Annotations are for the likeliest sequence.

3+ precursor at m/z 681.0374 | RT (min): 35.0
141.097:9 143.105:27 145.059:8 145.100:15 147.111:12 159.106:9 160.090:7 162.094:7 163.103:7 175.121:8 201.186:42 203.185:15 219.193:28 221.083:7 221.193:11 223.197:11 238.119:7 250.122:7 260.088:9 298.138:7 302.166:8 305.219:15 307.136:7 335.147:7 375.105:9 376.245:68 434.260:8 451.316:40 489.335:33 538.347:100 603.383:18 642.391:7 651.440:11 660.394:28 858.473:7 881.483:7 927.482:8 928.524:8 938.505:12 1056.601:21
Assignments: 451.316 y1, 538.347 y2, 881.483 y5, 938.505 y6, 376.245 b1, 489.335 b2, 660.394 b4, 145.059 int SG, 260.088 int SGD
First choice: (itraq8)-AINGPTSASGDDISK(itraq8)
How sure: 0.99
Other contenders: none
PTMs: an iTRAQ 8-plex tag on the N-terminus and an iTRAQ 8-plex tag on K15 | Elemental formula: C72[13C]14H145N23[15N]2O31 | Theoretical neutral mass: 2040.0949 Da | Precursor error: -2.2 ppm | Cleavages seen: 7 of 14 | Measured neutral mass: 2040.090 Da

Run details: The biological source of the sample is Homo sapiens. Recorded for this sample: strain: Calu-3; material: cells. Proteins were cut into peptides with trypsin. The peptides were measured on TripleTOF 5600.